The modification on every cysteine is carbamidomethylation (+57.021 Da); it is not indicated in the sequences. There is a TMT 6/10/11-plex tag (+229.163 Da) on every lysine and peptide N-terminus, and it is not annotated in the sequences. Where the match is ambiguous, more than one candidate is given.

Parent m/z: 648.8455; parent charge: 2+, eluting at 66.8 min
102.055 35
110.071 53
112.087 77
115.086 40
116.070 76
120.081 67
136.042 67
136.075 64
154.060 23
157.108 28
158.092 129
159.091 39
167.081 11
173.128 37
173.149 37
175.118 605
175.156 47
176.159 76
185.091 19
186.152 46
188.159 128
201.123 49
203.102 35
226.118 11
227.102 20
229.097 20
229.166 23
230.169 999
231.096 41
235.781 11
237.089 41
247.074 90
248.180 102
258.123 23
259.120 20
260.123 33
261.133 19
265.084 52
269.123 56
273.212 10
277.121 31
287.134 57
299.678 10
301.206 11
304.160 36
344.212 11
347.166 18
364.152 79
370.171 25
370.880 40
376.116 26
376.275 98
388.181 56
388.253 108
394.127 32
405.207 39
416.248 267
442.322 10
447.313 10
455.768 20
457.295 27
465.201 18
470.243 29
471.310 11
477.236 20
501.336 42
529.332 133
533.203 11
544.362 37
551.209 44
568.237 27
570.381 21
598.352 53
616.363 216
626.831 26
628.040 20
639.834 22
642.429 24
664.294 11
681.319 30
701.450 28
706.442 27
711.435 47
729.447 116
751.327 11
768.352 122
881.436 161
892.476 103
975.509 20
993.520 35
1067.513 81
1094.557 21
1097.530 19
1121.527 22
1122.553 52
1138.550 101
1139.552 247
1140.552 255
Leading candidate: WISIM[+31.9898]TER
Assignment confidence: 90%
Neutral mass: 1295.676 Da
Peak labels: [(175.118, "y1+"), (304.160, "y2+"), (405.207, "y3+"), (568.237, "y4+"), (681.319, "y5+"), (768.352, "y6+"), (881.436, "y7+"), (416.248, "b1+"), (529.332, "b2+"), (616.363, "b3+"), (729.447, "b4+"), (892.476, "b5+"), (993.520, "b6+"), (157.108, "y1-H2O+"), (158.092, "y1-NH3+"), (287.134, "y2-NH3+"), (388.181, "y3-NH3+"), (551.209, "y4-NH3+"), (664.294, "y5-NH3+"), (751.327, "y6-NH3+"), (598.352, "b3-H2O+"), (711.435, "b4-H2O+"), (975.509, "b6-H2O+"), (388.253, "a1+"), (501.336, "a2+"), (701.450, "a4+"), (639.834, "p-H2O++"), (364.152, "internal SIM[+31.9898]"), (376.116, "internal M[+31.9898]TE-H2O"), (394.127, "internal M[+31.9898]TE"), (465.201, "internal SIM[+31.9898]T"), (477.236, "internal ISIM[+31.9898]"), (102.055, "immonium E"), (112.087, "immonium R-NH3"), (159.091, "immonium W"), (230.169, "whole tag")]

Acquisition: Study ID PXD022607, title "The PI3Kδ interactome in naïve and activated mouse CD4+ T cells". Species: Mus musculus. The digesting enzyme was trypsin. Fragment spectra were generated by HCD and measured on Q Exactive Plus.